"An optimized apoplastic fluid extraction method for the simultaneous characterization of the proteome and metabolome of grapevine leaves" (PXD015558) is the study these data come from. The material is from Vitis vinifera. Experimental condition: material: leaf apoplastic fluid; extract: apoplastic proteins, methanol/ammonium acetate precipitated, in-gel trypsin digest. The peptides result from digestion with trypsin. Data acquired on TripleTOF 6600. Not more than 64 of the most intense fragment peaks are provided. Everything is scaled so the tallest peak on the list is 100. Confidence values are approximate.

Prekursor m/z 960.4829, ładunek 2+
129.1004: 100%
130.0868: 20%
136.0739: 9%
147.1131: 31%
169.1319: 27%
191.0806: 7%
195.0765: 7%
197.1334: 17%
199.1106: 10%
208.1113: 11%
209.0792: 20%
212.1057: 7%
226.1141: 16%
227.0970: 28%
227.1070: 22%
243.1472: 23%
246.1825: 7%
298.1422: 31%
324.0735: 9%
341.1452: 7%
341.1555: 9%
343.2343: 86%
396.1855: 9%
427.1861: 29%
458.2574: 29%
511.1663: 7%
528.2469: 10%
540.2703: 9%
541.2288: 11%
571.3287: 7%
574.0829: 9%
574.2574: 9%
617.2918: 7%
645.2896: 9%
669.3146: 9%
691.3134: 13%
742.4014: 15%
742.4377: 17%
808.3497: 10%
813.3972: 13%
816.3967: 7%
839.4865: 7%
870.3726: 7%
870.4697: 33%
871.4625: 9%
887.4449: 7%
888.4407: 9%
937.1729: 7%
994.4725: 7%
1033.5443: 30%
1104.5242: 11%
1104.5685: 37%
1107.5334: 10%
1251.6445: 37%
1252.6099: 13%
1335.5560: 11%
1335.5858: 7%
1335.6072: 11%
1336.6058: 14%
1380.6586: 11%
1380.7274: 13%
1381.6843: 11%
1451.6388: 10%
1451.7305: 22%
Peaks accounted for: y1 (147.11), y2 (246.18), y3 (343.23), y4 (458.26), y5 (571.33), y7 (742.40), y9 (870.47), y10 (1033.54), y11 (1104.57), y12 (1251.64), y13 (1380.66), y14 (1451.73), b2 (243.15), b5 (540.27), b6 (669.31), b7 (816.40), b8 (887.44), b10 (1107.53), y1-H2O (129.10), y1-NH3 (130.09), b2-NH3 (226.11), b8-NH3 (870.37), int(PE-CO) (199.11), int(NP) (212.11), int(PE) (227.11), int(PEA) (298.14), int(NPE) (341.15), int(PEAE) (427.19), int(PEAEF) (574.26), int(PEAEFA) (645.29), imm(Y) (136.07), y9 iso1 (871.46), y13 iso1 (1381.68)
Plausible peptides:
1. KNPEAEFAYGAGNIDPVK, probability 0.99
Elemental formula: C86H130N22O28; Theoretical neutral mass: 1918.9425 Da; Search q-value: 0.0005; Precursor neutral mass: 1918.951 Da; Order taken from the database: K1-N2, P3-E4, G12-N13